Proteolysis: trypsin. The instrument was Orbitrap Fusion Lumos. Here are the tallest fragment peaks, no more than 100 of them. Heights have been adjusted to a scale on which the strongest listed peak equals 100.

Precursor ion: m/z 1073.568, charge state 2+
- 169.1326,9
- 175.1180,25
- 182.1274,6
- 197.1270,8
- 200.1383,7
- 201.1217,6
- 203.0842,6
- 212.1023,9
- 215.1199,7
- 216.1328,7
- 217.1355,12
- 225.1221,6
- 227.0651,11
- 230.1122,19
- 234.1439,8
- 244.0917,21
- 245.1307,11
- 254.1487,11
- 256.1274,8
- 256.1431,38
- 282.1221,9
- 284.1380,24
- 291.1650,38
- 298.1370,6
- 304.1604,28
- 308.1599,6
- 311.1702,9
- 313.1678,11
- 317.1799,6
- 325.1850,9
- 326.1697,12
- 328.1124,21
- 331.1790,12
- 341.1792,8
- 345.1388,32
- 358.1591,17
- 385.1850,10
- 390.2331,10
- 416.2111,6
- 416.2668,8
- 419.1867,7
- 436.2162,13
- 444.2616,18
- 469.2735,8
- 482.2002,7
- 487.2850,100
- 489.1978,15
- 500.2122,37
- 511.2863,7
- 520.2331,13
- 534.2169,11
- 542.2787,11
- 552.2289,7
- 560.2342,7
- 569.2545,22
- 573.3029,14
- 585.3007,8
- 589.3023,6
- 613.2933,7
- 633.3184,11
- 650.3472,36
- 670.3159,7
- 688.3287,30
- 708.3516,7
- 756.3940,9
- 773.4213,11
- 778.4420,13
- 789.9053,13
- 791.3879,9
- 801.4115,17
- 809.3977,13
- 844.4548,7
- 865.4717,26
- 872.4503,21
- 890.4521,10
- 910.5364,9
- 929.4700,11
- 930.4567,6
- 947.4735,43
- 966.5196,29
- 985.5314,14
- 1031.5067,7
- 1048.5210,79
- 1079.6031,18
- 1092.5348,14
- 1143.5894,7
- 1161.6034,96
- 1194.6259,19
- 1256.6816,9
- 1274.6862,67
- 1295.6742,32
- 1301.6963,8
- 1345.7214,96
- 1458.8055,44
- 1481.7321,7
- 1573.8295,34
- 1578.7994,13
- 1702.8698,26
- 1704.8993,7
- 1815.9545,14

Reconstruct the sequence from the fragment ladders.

With a charge of 2+, the precursor at m/z 1073.568 amounts to 2145.121 Da as a neutral molecule.

y series, read from the C-terminus, starting from water plus a proton (19.018):
y1 175.1180: +156.1002 = R
y2 304.1604: +129.0424 = E
y4 520.2331: +216.0727 = a mass that would fit D + T, or E + S
y5 633.3184: +113.0853 = L/I
y 890.4521: +257.1337 = a mass that would fit A + W, or E + K, or R + T
y 947.4735: +57.0214 = G
y 1048.5210: +101.0475 = T
y 1161.6034: +113.0824 = L/I
y 1274.6862: +113.0828 = L/I
y 1345.7214: +71.0352 = A
y 1458.8055: +113.0841 = L/I
y 1573.8295: +115.0240 = D
y 1702.8698: +129.0403 = E
y 1815.9545: +113.0847 = L/I
Beyond the last y ion, up to the whole peptide (MH+): 330.17 = an unread stretch

Series: b; read from: N-terminus; start: a proton (1.007):
b2 200.1383: +199.1310 = a mass that would fit A + K
b3 331.1790: +131.0407 = M
b4 444.2616: +113.0826 = L/I
b5 573.3029: +129.0413 = E
b6 688.3287: +115.0258 = D
b7 801.4115: +113.0828 = L/I
b8 872.4503: +71.0388 = A
b9 985.5314: +113.0811 = L/I
b 1256.6816: +271.1502 = an unread stretch

From these steps alone: (199.1310 Da)MLEDLALLTG(257.1337 Da)L(216.0727 Da)ER. Read L as L or I.

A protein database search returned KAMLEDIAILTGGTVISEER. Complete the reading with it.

KA weighs 199.132, for the gap of 199.1310.
GTV weighs 257.138, for the gap of 257.1337.
SE weighs 216.075, for the gap of 216.0727.
Total: 2145.135 Da calculated, 2145.121 Da from the precursor.

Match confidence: 99%
Assignments: 175.12 (y1); 182.13 (b2-H2O); 200.14 (b2); 201.12 (internal-TV); 203.08 (internal-AM); 217.14 (internal-ML-CO); 245.13 (internal-ML); 304.16 (y2); 313.17 (b3-H2O); 331.18 (b3); 358.16 (internal-LED); 416.27 (a4); 444.26 (b4); 489.20 (internal-MLED); 520.23 (y4); 573.30 (b5); 633.32 (y5); 670.32 (b6-H2O); 688.33 (b6); 773.42 (a7); 801.41 (b7); 844.45 (a8); 872.45 (b8); 890.45 (y8); 929.47 (y9-H2O); 947.47 (y9); 985.53 (b9); 1048.52 (y10); 1143.59 (y11-H2O); 1161.60 (y11); 1256.68 (b12); 1274.69 (y12); 1345.72 (y13); 1458.81 (y14); 1573.83 (y15); 1702.87 (y16); 1815.95 (y17)